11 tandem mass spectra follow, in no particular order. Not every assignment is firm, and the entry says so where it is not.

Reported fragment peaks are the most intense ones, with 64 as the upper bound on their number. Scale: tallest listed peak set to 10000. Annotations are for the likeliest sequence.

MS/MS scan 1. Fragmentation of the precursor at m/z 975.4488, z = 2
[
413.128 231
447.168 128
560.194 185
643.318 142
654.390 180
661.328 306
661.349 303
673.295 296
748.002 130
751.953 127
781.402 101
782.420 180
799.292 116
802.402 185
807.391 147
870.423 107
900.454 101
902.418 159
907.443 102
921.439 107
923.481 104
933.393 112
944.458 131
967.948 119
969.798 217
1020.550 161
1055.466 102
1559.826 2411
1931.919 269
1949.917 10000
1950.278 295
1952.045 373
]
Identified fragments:
y(5) 661.33
b(3) 413.13
b(4) 560.19
y(5)-H2O 643.32
y(7) 923.48
Candidate: C[Carbamidomethyl]DHFLGEAPVYPC[Carbamidomethyl]KEK 70%

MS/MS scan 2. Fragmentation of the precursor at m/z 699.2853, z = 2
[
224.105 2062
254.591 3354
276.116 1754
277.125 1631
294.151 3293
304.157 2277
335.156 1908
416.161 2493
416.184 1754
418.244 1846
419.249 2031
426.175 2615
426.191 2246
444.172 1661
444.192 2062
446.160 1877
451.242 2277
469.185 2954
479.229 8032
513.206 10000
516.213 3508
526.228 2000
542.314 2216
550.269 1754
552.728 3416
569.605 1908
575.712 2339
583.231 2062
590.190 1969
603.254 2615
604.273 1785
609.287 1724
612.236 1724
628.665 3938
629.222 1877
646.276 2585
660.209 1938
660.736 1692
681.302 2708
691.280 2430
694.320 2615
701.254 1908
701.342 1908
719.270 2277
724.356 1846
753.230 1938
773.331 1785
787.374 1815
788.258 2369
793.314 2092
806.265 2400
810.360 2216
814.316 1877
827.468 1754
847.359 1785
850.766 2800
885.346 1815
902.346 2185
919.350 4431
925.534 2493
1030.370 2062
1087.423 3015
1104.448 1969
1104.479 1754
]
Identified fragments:
y(4) 479.23
b(8) 919.35
b(7) 806.27
b(7)-H2O 788.26
b(9)-NH3 1030.37
b(10) 1104.45
b(4) 444.17
Candidate: EAENSDC[Carbamidomethyl]LQGFQ 65%

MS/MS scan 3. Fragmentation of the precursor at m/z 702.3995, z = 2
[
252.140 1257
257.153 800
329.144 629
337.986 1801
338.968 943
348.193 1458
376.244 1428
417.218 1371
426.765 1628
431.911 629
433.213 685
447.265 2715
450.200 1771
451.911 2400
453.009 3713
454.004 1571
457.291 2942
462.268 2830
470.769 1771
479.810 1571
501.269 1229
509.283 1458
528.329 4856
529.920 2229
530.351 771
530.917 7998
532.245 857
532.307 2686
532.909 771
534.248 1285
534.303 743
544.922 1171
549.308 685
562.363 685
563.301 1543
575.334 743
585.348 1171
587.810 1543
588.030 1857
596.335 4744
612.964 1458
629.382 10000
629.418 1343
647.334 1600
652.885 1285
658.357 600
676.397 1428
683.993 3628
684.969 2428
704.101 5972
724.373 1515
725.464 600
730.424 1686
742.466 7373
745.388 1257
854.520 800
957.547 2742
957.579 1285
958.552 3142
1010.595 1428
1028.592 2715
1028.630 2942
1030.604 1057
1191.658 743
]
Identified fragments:
y(5) 629.38
y(6) 742.47
y(4) 528.33
y(10)++ 596.34
y(8) 13C 958.55
y(3) 457.29
y(8) 957.55
b(4) 447.27
y(9) 1028.59
int YASQ 450.20
y(8)-NH3++ 470.77
y(7)-H2O++ 426.77
y(10)-NH3++ 587.81
int IYA 348.19
y(9)-H2O 1010.60
y(11)++ 652.89
b(5) 534.30
y(10) 1191.66
Candidate: VIYASQITAK[Carbamidomethyl]PR 70%

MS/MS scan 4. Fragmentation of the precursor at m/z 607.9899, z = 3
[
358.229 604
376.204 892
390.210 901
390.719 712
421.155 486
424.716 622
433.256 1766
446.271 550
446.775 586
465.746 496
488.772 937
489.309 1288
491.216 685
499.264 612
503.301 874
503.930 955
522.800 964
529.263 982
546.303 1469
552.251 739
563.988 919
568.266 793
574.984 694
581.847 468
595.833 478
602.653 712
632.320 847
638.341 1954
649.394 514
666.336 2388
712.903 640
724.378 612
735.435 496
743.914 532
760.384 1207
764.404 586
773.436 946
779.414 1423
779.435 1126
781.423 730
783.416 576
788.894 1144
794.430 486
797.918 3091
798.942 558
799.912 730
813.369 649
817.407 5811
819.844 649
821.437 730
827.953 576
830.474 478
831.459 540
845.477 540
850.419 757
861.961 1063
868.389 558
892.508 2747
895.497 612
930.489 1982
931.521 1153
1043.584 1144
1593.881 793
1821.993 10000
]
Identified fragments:
prec 1821.99
y(7) 817.41
y(14)++ 797.92
b(8) 892.51
b(6) 666.34
y(8) 930.49
b(7) 779.41
y(6) 760.38
y(14)-H2O++ 788.89
y(9) 1043.58
y(15)++ 861.96
b(5) 529.26
b(10)-H2O++ 522.80
b(7)++ 390.21
b(9)++ 503.30
y(5) 632.32
y(13)-H2O++ 724.38
y(8)++ 465.75
b(11)++ 595.83
Candidate: VKEGDHIIIGQC[Carbamidomethyl]RPLS 50%; alternatively VKEGDHLIIGQC[Carbamidomethyl]RPLS 50%
These differ only by I and L, which have the same mass.

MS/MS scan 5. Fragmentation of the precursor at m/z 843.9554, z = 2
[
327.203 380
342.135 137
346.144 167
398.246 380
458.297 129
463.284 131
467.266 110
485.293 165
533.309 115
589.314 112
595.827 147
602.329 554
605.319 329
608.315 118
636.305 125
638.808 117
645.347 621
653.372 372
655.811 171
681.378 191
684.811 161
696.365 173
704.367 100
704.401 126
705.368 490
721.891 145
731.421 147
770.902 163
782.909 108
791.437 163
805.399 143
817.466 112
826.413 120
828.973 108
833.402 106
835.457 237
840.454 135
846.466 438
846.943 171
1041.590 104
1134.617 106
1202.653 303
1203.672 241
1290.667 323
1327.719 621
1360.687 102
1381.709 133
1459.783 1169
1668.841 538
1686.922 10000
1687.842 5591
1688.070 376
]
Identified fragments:
y(14) 1459.78
y(12)++ 645.35
b(3) 327.20
b(4) 398.25
y(5) 605.32
y(11) 1202.65
prec-NH3++ 835.46
y(14)-NH3++ 721.89
y(6) 704.40
y(8)++ 467.27
y(13) 1360.69
b(14)-H2O++ 704.37
Candidate: [Carbamidomethyl]-GLVASPDGTKVLETSR 40%

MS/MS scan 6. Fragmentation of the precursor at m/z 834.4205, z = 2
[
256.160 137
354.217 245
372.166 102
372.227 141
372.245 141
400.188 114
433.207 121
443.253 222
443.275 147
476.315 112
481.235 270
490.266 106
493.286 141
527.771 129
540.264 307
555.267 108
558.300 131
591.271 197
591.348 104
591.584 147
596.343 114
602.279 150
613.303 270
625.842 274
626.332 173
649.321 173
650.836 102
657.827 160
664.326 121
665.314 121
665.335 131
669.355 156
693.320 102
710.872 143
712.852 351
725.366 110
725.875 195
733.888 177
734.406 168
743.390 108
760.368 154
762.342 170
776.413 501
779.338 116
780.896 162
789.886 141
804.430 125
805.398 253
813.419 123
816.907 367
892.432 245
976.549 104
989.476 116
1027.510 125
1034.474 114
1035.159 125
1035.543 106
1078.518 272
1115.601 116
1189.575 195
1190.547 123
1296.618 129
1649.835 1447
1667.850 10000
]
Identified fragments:
y(6) 776.41
b(12)++ 712.85
b(9) 1078.52
b(10)++ 613.30
y(3)-H2O 354.22
b(8) 892.43
y(4) 443.25
y(11)++ 669.36
y(3) 372.23
b(11) 1296.62
b(7) 779.34
b(4)-H2O 400.19
y(8) 976.55
Candidate: TTQSHHSLWFAQPK 65%

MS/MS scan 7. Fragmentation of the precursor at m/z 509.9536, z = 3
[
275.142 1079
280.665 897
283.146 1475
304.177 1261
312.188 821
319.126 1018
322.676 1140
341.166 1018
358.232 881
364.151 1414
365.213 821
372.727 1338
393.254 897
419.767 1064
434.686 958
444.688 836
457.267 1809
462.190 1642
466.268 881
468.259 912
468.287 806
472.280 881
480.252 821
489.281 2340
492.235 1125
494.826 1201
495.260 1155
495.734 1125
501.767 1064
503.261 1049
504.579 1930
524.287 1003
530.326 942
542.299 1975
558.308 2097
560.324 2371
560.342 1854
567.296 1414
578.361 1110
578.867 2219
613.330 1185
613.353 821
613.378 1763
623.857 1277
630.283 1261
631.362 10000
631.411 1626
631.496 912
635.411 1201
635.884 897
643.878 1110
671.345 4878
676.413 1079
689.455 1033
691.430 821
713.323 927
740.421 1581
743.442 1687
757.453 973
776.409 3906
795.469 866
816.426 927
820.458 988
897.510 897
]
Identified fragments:
y(6) 631.36
b(6) 671.35
y(5) 560.32
y(4) 489.28
b(5) 542.30
y(7)++ 372.73
b(5)-H2O 524.29
y(5)++ 280.67
b(8) 897.51
y(6)-H2O 613.35
Candidate: GK[Carbamidomethyl]DLAELIAAGREK 15%; alternatively [Carbamidomethyl]-GKDLAELIAAGREK 10%; alternatively GKD[Carbamidomethyl]LAELIAAGREK 5%
Positional isomers that this scan does not fully resolve.

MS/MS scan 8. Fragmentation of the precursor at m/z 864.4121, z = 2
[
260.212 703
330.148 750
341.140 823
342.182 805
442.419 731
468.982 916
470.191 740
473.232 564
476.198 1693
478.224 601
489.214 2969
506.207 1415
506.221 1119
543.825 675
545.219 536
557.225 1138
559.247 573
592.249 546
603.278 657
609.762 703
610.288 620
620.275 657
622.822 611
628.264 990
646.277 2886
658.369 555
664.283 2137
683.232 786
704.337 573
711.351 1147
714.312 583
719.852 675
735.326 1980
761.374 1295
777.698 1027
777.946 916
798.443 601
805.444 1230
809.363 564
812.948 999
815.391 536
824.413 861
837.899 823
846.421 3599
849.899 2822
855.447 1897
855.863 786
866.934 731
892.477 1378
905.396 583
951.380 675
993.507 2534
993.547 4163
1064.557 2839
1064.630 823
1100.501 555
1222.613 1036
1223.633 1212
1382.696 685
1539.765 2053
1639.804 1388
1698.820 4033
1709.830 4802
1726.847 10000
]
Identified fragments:
b(7)-H2O 646.28
y(10) 1064.56
y(9) 993.51
b(7) 664.28
y(15) 1539.77
b(8) 735.33
b(5) 506.21
y(8) 892.48
y(15)-H2O++ 761.37
y(7) 805.44
y(14)-NH3++ 711.35
y(12) 1222.61
y(14)++ 719.85
b(10)-H2O 905.40
y(6)-H2O 658.37
Candidate: STTSESAATSESIESLK 90%

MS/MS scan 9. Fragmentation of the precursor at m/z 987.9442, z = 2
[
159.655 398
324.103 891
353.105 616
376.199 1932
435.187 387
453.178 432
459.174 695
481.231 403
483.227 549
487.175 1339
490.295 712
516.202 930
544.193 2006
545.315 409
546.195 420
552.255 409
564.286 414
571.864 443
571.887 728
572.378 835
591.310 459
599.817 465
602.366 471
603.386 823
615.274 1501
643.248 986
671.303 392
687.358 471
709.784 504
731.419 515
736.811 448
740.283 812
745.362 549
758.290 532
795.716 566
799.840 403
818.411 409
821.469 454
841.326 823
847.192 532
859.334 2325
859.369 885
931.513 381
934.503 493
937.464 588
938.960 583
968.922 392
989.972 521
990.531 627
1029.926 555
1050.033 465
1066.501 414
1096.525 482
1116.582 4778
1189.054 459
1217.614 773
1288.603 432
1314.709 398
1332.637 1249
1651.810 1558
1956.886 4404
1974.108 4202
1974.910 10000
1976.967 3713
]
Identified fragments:
prec 1974.91
y(10) 1116.58
b(7) 859.33
b(4) 544.19
y(3) 376.20
y(15) 1651.81
b(3) 487.18
y(12) 1332.64
b(5) 643.25
b(2) 324.10
b(7)-H2O 841.33
b(6)-H2O 740.28
y(11) 1217.61
a(3) 459.17
int YYGV 483.23
b(6) 758.29
y(6) 731.42
y(5) 602.37
Candidate: C[Carbamidomethyl]YYGVDTPSSNELISNR 90%

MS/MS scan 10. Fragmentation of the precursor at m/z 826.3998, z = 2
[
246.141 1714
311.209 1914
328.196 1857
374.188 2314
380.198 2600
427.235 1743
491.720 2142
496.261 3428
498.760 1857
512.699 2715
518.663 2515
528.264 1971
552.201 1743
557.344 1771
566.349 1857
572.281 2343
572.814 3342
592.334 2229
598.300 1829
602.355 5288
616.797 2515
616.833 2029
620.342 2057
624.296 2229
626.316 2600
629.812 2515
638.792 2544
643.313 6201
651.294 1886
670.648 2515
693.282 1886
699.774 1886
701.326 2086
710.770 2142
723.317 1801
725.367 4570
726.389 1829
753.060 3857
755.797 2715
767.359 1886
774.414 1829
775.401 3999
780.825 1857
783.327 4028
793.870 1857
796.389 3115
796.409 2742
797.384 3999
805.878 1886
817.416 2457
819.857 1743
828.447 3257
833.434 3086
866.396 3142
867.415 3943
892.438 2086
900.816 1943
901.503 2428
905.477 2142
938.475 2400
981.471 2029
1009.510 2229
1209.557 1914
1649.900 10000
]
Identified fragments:
b(8) 643.31
y(7) 725.37
y(9) 867.42
b(7)-H2O 496.26
y(8) 796.39
prec-H2O++ 817.42
y(10) 938.48
y(11) 1009.51
y(13) 1209.56
b(10)-H2O 767.36
Candidate: AAAASAAEAAAAAGESSFK 65%

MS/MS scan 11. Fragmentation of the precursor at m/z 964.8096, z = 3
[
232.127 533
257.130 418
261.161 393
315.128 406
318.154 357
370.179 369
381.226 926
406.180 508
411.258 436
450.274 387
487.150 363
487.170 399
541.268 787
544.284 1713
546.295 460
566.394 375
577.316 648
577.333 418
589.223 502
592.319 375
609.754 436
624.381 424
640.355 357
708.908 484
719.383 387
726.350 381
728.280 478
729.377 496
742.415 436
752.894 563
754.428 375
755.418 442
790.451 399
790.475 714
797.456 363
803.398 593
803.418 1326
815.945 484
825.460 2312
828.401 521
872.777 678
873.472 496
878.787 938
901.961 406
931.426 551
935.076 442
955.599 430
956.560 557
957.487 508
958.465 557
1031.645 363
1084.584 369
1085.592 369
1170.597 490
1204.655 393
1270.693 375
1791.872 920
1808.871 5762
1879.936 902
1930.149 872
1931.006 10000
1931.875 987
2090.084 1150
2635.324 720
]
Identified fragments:
y(18) 1808.87
y(21) 2090.08
y(18)-NH3 1791.87
y(19) 1879.94
b(5) 541.27
b(7) 803.40
a(2) 232.13
y(7) 790.45
y(12)-NH3 1204.66
y(14)++ 719.38
b(10) 1084.58
b(10) 13C 1085.59
Candidate: [Carbamidomethyl]-TTPPSVYPLAPGC[Carbamidomethyl]GDTTGSSVTLGC[Carbamidomethyl]LVK 40%

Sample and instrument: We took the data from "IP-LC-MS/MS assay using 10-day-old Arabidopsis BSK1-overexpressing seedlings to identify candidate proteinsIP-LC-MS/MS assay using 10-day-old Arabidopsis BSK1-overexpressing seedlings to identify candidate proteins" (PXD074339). The biological material was derived from Arabidopsis thaliana. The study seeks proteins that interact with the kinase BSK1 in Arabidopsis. Seedling proteins extracted in sucrose/Tris buffer, anti-GFP magnetic bead immunoprecipitation, DTT reduction, iodoacetamide alkylation, trypsin digestion; Easy-nLC 1200 coupled to timsTOF Pro LC-MS/MS. Sample details: material: seedlings; time: 10 days; extract: anti-GFP immunoprecipitation. The enzyme used for digestion was trypsin. Spectra were recorded on timsTOF Pro using CID fragmentation.